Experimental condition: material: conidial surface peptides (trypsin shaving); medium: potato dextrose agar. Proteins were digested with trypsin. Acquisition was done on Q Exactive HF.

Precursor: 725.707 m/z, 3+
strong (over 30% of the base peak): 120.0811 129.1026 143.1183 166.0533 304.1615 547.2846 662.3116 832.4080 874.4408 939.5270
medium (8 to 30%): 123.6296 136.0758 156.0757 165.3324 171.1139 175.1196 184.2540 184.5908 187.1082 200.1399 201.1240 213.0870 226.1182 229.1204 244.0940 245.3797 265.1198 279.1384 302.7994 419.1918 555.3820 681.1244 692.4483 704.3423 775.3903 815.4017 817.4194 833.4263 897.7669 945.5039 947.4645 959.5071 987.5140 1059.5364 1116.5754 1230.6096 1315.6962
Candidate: RPYTEGLGLENIGIDKDER
ID confidence: 99%
PTMs: none
Formula: C93H151N27O33
Monoisotopic mass: 2174.0968 Da
Matched intensity: 60%
Neutral mass: 2174.099 Da
Order not shown by the fragments: R1-G6
Ions assigned:
- y2, 304.1615
- y7, 832.4080
- b8, 874.4408
- y4, 547.2846
- internal-GL-CO, 143.1183
- y5, 662.3116
- y1, 175.1196
- imm Y, 136.0758
- internal-GL, 171.1139
- b7, 817.4194
- b10, 1116.5754
- internal-ID-CO, 201.1240
- b9, 987.5140
- y6, 775.3903
- y8, 945.5039
- y9, 1059.5364
- b11, 1230.6096
- b6, 704.3423
- internal-EN, 244.0940
- y3, 419.1918
- y7-NH3, 815.4017
- internal-ID, 229.1204
- internal-YT, 265.1198